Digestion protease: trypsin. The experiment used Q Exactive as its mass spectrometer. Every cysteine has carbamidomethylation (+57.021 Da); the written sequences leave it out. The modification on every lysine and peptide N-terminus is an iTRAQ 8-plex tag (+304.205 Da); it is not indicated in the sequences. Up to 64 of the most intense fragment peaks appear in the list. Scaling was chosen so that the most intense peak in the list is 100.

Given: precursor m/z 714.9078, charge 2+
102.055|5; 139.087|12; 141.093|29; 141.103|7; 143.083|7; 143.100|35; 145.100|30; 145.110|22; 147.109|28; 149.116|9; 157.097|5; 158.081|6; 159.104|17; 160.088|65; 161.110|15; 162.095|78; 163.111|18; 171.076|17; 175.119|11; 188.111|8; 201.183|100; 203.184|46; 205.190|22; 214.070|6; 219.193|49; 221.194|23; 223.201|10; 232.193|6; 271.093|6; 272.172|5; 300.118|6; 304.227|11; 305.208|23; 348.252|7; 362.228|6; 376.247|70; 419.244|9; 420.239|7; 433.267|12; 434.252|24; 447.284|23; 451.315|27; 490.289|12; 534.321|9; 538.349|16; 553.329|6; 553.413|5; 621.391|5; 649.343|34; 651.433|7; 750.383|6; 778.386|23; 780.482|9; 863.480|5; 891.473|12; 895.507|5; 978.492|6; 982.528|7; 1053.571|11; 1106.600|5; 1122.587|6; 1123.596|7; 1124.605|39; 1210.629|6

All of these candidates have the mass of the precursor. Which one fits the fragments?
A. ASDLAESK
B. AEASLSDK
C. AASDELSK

Choose C, AASDELSK. Series b and y, matched ions: 6 for A, 5 for B and 14 for C.

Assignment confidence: confident, 99%
Assigned peaks: 102.055 Imm-E | 348.252 a1 | 376.247 b1 | 447.284 b2 | 451.315 y1 | 534.321 b3 | 538.349 y2 | 649.343 b4 | 651.433 y3 | 778.386 b5 | 780.482 y4 | 863.480 a6 | 891.473 b6 | 895.507 y5 | 978.492 b7 | 982.528 y6 | 1053.571 y7